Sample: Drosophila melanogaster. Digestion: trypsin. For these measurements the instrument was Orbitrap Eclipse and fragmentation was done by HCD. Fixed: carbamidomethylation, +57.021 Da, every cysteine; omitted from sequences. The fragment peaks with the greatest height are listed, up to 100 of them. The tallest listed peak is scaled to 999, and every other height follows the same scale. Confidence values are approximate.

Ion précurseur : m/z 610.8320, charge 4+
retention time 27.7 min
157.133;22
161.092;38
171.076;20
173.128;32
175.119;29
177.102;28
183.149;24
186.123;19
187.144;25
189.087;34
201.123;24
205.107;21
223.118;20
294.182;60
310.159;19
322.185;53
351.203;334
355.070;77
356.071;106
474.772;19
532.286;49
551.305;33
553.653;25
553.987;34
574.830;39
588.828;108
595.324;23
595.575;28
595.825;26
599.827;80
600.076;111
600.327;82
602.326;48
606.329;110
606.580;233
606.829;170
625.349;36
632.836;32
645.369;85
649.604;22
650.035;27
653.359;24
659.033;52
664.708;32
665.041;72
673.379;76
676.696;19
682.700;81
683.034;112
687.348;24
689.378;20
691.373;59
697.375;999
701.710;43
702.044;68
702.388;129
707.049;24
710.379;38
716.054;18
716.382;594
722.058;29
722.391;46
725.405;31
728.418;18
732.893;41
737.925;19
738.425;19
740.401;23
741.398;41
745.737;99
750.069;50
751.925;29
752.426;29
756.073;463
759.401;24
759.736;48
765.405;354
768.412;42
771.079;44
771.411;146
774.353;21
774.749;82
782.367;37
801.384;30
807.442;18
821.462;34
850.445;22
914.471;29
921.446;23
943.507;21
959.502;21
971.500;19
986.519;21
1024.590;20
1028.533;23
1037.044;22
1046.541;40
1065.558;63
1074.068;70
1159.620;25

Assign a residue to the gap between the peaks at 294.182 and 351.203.
The spacing of 57.021 matches glycine (G), whose residue mass is 57.021.

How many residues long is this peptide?
Residue count: 22.

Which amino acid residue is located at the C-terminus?
K (lysine).

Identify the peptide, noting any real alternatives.
  TSAARRVYASILNVRTNTDGFK	0.99

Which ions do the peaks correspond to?
a2	161.092
b2-H2O	171.076
SI-CO internal	173.128
b2	189.087
SI internal	201.123
y2	294.182
b6++	322.185
y3	351.203
b10++	532.286
b15+++	553.653
b15+++ M+1	553.987
b11++	588.828
precursor-H2O++++	606.329
precursor-NH3++++	606.580
precursor-NH3++++ M+1	606.829
b17+++	625.349
y11++	632.836
b12++	645.369
b18+++	659.033
y12++	689.378
b19+++	697.375
b13++	702.388
b20+++	716.382
b7-NH3	725.405
y13++	732.893
b14++	751.925
b14++ M+1	752.426
y14-H2O++	759.401
b21+++	765.405
y14++	768.412
y7	782.367
b15-NH3++	821.462
y8-NH3	921.446
b9-NH3	959.502
b19-NH3++	1037.044
b10-NH3	1046.541
b20-NH3++	1065.558
b20++	1074.068
b11-NH3	1159.620

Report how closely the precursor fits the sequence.
A theoretical m/z of 610.8318 puts the error at +0.3 ppm.